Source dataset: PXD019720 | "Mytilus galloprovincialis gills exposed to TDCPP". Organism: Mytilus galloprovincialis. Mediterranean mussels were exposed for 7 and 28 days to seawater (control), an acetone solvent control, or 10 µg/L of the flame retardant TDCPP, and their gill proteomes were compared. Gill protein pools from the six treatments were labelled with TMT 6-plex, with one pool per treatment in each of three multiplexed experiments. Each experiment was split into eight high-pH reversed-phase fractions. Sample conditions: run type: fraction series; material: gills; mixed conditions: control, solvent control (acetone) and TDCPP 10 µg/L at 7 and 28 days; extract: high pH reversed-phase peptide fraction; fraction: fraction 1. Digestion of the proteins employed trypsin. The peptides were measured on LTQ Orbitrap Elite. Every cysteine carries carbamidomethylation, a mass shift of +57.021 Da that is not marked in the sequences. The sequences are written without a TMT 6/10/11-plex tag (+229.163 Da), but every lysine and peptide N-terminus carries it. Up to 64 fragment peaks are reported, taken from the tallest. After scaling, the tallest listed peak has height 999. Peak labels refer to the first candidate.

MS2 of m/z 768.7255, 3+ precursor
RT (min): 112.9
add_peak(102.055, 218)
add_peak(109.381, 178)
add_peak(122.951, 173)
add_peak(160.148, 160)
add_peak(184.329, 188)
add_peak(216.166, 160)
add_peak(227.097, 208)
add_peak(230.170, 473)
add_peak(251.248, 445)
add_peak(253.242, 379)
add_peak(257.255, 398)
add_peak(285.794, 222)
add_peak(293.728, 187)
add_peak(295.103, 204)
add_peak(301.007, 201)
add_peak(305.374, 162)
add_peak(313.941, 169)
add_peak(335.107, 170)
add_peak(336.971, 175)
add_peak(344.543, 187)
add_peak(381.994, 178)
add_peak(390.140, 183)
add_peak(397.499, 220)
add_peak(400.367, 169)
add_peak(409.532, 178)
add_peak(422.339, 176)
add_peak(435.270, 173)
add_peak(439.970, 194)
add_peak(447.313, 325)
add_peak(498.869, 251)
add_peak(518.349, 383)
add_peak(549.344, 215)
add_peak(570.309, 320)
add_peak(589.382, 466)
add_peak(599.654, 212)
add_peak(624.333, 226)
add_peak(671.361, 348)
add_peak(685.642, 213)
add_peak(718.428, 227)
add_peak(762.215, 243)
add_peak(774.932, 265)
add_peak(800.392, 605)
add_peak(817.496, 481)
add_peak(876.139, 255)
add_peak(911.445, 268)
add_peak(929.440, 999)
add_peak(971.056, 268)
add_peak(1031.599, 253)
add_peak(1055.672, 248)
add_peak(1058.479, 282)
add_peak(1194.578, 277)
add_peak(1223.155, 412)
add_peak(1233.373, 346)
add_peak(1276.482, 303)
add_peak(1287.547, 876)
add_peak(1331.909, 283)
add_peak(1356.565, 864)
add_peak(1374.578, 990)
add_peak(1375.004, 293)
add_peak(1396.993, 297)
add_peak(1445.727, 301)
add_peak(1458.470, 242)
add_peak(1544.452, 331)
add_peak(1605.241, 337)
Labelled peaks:
- Imm-E, 102.06
- intact tag, 230.17
- y2, 447.31
- y3, 518.35
- b4, 570.31
- y4, 589.38
- b5, 671.36
- y5, 718.43
- b6, 800.39
- y6, 817.50
- b7, 929.44
- b8, 1058.48
- b10, 1287.55
- b11-H2O, 1356.57
- b11, 1374.58
Hits:
- EGPGTEEENDSIVEAAAK (99%)
Mods: only the fixed ones
Formula: C91[13C]8H160N22[15N]2O38
Calculated mass: 2303.1534 Da
Mass error: +0.5 ppm
Matched intensity: 40%
Backbone bonds with an ion: 12 of 17
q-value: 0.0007
Protein match: Poly [ADP-ribose] polymerase (MGAL_10B083871, A0A8B6CDI4)
Residues: 449-466